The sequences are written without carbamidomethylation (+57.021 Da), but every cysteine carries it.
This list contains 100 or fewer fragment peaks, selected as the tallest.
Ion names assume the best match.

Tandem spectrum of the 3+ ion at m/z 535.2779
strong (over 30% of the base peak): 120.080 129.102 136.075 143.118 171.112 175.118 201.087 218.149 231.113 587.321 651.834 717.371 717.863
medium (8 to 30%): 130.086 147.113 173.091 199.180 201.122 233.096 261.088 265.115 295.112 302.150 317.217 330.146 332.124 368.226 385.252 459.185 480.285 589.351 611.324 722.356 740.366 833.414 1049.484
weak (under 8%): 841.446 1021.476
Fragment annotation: 120.080 (Imm-F), 143.118 (a2), 171.112 (b2), 173.091 (EA-CO internal), 175.118 (y1), 201.087 (EA internal), 231.113 (VM internal), 233.096 (ME-CO internal), 261.088 (ME internal), 302.150 (b3), 332.124 (MEA internal), 368.226 (y3-NH3), 385.252 (y3), 587.321 (y10^2), 589.351 (y5), 651.834 (y11^2), 717.371 (y12^2), 833.414 (y7)
Best match: AVMEALRDEGFPIR (99%)
Modified residues: none; Monoisotopic mass: 1602.8188 Da; Precursor error: -4.3 ppm; Share of listed intensity explained: 58%; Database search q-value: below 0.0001; Source protein: Leucine-rich PPR motif-containing protein, mitochondrial (Lrpprc, Q5SGE0); Protein positions: 424-437; Species: Rattus norvegicus; Order not shown by the fragments: A1-V2, A5-R7, D8-E9, G10-F11, P12-I13

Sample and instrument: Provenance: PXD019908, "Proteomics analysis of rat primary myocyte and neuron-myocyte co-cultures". Taxonomy: Rattus norvegicus. The proteins were cleaved with trypsin. Spectra were acquired on Q Exactive.